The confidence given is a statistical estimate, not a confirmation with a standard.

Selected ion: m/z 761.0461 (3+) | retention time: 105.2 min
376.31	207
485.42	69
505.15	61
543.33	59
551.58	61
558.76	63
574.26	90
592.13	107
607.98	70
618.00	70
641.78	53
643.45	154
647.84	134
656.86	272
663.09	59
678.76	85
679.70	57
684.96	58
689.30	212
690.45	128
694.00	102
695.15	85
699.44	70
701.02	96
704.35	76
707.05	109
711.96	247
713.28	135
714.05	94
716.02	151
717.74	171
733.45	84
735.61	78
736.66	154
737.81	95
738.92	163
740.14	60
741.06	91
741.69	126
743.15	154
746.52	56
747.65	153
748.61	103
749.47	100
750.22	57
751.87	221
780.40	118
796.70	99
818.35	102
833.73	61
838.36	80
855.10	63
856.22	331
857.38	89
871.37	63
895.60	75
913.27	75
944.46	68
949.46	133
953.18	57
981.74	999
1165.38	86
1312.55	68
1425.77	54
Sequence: [TMT6plex]-SLLFGAMSEM[Oxidation]IS[Phospho]PSEK[TMT6plex]
Confidence: probable, 95%
Modified residues: a TMT 6/10/11-plex tag on the N-terminus, oxidation on M10, phosphorylation on S12 and a TMT 6/10/11-plex tag on K16; Calculated mass: 2280.1189 Da; Matched intensity: 33%; Bond coverage: 10 of 15; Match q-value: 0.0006; Protein match: Treslin (TICRR, Q7Z2Z1); Observed mass: 2280.116 Da
Assigned peaks: 376.31 y1, 505.15 y2, 592.13 y3, 689.30 y4, 856.22 y5, 485.42 y6 2+, 558.76 y7 2+, 543.33 b3, 818.35 b6, 949.46 b7, 1165.38 b9, 1312.55 b10, 656.86 b10 2+, 1425.77 b11, 713.28 b11 2+, 838.36 y5-H2O, 871.37 y6-H3PO4, 618.00 y9-H3PO4 2+, 647.84 b10-H2O 2+, 704.35 b11-H2O 2+, 944.46 b15-H2O 2+, 857.38 y5 13C

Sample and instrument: The material is from Homo sapiens. The study examines how short (3 h) amino acid withdrawal remodels the phosphoproteome of cytosolic and nuclear fractions of HEK293T cells. Fractionated samples from fed and starved cells were combined by TMT labelling, enriched for phosphopeptides and split into high-pH fractions. Digestion of the proteins employed trypsin. Peptides were fragmented with CID and the spectra were recorded on Orbitrap Fusion Lumos. Fragments were measured at unit resolution, so match them within 0.5 m/z.